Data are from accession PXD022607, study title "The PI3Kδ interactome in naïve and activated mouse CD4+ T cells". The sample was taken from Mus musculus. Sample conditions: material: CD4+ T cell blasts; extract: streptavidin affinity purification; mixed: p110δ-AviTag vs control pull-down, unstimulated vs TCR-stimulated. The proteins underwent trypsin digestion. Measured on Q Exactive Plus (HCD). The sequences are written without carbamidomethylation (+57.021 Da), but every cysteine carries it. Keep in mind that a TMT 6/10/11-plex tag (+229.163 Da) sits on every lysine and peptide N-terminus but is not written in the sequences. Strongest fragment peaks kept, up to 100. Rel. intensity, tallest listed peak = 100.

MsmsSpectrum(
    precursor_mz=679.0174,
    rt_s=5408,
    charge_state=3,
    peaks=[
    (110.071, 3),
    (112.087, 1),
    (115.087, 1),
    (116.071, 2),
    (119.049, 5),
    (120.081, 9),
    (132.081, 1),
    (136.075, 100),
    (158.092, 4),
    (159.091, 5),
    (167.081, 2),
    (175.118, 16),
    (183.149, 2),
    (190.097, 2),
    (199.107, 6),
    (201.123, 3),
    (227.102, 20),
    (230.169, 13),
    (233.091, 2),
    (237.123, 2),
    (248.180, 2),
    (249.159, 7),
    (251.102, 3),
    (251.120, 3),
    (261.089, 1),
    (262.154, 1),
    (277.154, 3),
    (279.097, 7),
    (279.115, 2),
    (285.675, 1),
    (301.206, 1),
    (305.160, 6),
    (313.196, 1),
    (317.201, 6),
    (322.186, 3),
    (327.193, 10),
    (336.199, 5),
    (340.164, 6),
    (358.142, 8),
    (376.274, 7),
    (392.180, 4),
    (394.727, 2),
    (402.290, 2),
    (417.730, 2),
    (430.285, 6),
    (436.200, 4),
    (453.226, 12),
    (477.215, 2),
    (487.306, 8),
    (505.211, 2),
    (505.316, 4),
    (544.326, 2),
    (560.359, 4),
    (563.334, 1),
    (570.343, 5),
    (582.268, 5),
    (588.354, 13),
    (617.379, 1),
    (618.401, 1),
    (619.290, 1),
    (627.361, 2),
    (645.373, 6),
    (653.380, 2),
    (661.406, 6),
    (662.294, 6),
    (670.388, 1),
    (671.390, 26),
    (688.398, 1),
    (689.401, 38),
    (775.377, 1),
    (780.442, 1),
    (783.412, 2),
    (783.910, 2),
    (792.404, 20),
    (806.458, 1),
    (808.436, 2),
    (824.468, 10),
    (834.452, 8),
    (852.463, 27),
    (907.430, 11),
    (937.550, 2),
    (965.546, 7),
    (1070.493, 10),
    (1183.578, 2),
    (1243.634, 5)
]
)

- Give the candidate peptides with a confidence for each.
  SLGTTYIYDIPEMFR - confident, 99%

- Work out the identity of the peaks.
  {"112.087": "imm R-NH3", "120.081": "imm F", "136.075": "imm Y", "158.092": "y1-NH3", "175.118": "y1", "199.107": "internal PE-CO", "227.102": "internal PE", "230.169": "whole tag", "249.159": "internal YI-CO", "251.102": "internal YD-CO", "251.120": "internal MF-CO", "261.089": "internal EM", "277.154": "internal YI", "279.097": "internal YD", "279.115": "internal MF", "305.160": "y2-NH3", "317.201": "b1", "322.186": "y2", "340.164": "y5++", "358.142": "internal PEM", "392.180": "internal IYD", "402.290": "a2", "430.285": "b2", "436.200": "y3-NH3", "453.226": "y3", "487.306": "b3", "505.211": "internal PEMF", "560.359": "a4", "570.343": "b4-H2O", "582.268": "y4", "588.354": "b4", "661.406": "a5", "662.294": "y5-NH3", "671.390": "b5-H2O", "689.401": "b5", "775.377": "y6-NH3", "792.404": "y6", "824.468": "a6", "834.452": "b6-H2O", "852.463": "b6", "907.430": "y7", "937.550": "a7", "965.546": "b7", "1070.493": "y8", "1183.578": "y9", "1243.634": "b9"}

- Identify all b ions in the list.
  b1, b2, b3, b4, b5, b6, b7 and b9.

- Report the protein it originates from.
  Acetyl-CoA carboxylase 1 (Acaca, Q5SWU9), residues 1591 to 1605.